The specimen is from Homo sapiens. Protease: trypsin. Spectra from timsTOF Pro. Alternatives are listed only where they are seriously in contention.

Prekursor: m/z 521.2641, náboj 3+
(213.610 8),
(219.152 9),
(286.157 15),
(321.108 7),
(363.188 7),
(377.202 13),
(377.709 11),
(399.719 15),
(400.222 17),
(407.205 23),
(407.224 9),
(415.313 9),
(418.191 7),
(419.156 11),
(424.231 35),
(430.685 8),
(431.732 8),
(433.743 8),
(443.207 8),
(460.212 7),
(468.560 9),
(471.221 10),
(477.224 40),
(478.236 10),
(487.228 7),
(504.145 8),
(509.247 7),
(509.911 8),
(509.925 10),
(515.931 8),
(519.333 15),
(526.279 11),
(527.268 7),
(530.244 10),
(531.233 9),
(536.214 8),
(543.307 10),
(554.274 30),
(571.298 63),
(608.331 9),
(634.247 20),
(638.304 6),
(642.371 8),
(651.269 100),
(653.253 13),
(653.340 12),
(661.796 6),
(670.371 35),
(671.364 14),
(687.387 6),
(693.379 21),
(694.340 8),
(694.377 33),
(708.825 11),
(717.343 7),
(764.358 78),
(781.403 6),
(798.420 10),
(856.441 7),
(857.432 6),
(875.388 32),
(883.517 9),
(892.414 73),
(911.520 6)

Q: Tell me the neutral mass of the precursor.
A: Mass (neutral) 1560.770 Da, computed as (m/z − 1.00728) × 3.

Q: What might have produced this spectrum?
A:
1. KGTHFVQLC[Propionamide]C[Propionamide]QR [99%]

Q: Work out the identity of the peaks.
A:
  651.269 y_4
  764.358 y_5
  892.414 y_6
  571.298 b_5
  477.224 y_3
  670.371 b_6
  424.231 b_4
  875.388 y_6-NH3
  554.274 b_5-NH3
  407.205 b_4-NH3
  634.247 y_4-NH3
  286.157 b_5++
  399.719 b_7++
  653.340 b_6-NH3
  708.825 y_11-NH3++
  798.420 b_7
  543.307 a_5
  883.517 a_8
  694.340 b_11++
  443.207 internal-GTHF
  642.371 a_6
  717.343 y_11++
  638.304 y_9++
  781.403 b_7-NH3
  911.520 b_8

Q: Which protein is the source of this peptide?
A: Methylcrotonoyl-CoA carboxylase beta chain, mitochondrial (MCCC2, Q9HCC0), residues 383 to 394.

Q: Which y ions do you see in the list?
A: y3, y4, y5, y6, y9 and y11.

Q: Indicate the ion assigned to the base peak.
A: m/z 651.269 represents y_4, namely the last 4 residues (CCQR), charge 1+.